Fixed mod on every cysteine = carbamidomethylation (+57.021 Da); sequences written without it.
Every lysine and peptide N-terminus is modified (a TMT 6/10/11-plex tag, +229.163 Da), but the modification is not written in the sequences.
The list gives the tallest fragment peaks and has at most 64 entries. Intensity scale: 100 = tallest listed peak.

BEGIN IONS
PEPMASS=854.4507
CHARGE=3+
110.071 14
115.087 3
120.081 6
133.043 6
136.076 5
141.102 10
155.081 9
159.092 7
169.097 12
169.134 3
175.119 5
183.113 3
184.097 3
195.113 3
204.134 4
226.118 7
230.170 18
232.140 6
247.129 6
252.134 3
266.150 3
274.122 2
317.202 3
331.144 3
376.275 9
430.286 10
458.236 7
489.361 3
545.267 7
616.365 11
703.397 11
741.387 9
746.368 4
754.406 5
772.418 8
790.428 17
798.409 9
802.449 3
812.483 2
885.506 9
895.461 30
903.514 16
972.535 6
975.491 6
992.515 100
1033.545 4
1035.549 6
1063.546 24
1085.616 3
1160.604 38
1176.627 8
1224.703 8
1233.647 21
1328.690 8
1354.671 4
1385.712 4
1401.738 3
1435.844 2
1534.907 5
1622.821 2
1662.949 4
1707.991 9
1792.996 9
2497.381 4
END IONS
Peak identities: 133.043 [immonium C(cam)]; 141.102 [int PA-CO]; 155.081 [int GP]; 159.092 [immonium W]; 169.097 [int PA]; 175.119 [y_1]; 195.113 [int PP]; 226.118 [int GPA]; 230.170 [cleaved tag]; 232.140 [y_2]; 252.134 [int PPG]; 266.150 [int PAP]; 274.122 [int LC]; 317.202 [b_1]; 331.144 [int CLG]; 430.286 [b_2]; 458.236 [y_4]; 545.267 [y_5]; 616.365 [b_3]; 703.397 [b_4]; 741.387 [y_7]; 772.418 [b_5-H2O]; 790.428 [b_5]; 798.409 [y_8]; 885.506 [b_6-H2O]; 895.461 [y_9]; 903.514 [b_6]; 975.491 [y_10-NH3]; 992.515 [y_10]; 1035.549 [a_7]; 1063.546 [b_7]; 1160.604 [y_12]; 1176.627 [b_8]; 1233.647 [b_9]; 1328.690 [y_14]; 1385.712 [y_15]; 1401.738 [b_11]
Match: SLWSSLCLGPAPAPPGPVSPEGR (confidence 99%)
Formula: C112[13C]4H182N29[15N]O33S | Calculated monoisotopic mass: 2560.3311 Da | Mass error: -0.3 ppm | Share of listed intensity explained: 78% | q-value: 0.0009 | Protein match: ADP-dependent glucokinase (ADPGK, Q9BRR6) | Protein positions: 34-56 | Species: Homo sapiens | Observed mass: 2560.330 Da

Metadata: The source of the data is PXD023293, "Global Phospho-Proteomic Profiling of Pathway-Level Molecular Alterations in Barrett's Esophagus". This one is from Homo sapiens. Experimental condition: material: esophageal biopsy; multiplexed: Barrett's esophagus, paired adjacent normal and non-Barrett's control biopsies. Cleaved with trypsin. The data come from Q Exactive HF-X. Multiply charged fragments may be listed at their singly charged m/z, since the data were charge-deconvoluted.